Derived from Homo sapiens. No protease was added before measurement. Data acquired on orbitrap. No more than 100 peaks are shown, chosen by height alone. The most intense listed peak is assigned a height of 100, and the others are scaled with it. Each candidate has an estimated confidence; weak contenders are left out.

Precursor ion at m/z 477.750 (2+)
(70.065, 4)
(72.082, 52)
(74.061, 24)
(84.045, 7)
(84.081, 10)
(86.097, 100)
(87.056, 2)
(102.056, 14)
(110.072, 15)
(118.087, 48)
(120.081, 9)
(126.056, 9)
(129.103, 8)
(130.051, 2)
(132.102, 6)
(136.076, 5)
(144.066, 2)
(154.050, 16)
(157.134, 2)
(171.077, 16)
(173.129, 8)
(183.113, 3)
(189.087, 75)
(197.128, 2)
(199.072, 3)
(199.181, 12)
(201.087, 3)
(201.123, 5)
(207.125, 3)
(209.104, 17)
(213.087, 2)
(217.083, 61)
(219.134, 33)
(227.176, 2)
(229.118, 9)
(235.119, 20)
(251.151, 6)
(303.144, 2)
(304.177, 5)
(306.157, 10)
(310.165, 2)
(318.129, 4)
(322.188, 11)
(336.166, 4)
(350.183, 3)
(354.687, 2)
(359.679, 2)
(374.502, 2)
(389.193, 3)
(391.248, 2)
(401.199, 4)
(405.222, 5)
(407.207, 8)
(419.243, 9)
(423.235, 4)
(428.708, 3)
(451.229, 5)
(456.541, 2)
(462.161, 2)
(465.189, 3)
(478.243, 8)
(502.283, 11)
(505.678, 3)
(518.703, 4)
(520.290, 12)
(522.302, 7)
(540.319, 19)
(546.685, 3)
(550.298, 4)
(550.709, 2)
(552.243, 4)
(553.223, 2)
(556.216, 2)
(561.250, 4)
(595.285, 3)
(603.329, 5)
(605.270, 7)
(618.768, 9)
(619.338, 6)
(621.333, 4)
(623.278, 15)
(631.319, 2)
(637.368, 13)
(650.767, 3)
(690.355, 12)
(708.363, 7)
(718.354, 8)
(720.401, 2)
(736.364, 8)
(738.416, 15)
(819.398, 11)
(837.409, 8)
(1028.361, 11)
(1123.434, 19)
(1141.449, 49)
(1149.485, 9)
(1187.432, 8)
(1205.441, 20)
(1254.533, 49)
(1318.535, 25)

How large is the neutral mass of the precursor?
Subtract 1.00728 from the m/z and multiply the result by 2: 953.485 Da.

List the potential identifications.
1. SETPHALTV	secure

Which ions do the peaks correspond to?
- 86.097: imm(L/I)
- 189.087: a2
- 217.083: b2
- 72.082: imm(V)
- 118.087: y1
- 219.134: y2
- 74.061: imm(T)
- 235.119: internal PH
- 540.319: y5
- 209.104: internal HA
- 110.072: imm(H)
- 738.416: y7
- 623.278: b6
- 102.056: imm(E)
- 637.368: y6
- 520.290: internal PHALT
- 819.398: b8-H2O
- 322.188: internal HAL
- 306.157: internal PHA
- 419.243: internal PHAL
- 407.207: internal TPHA
- 718.354: b7-H2O
- 736.364: b7
- 837.409: b8
- 84.045: imm(E-H2O)
- 522.302: y5-H2O
- 605.270: b6-H2O
- 201.123: y2-H2O
- 423.235: internal HALT
- 552.243: b5
- 318.129: b3
- 70.065: imm(P)
- 336.166: internal TPH
- 595.285: a6
- 207.125: internal PH-CO
- 199.072: b2-H2O
- 720.401: y7-H2O
- 359.679: b7-H2O 2+

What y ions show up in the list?
y1, y2, y5, y6 and y7.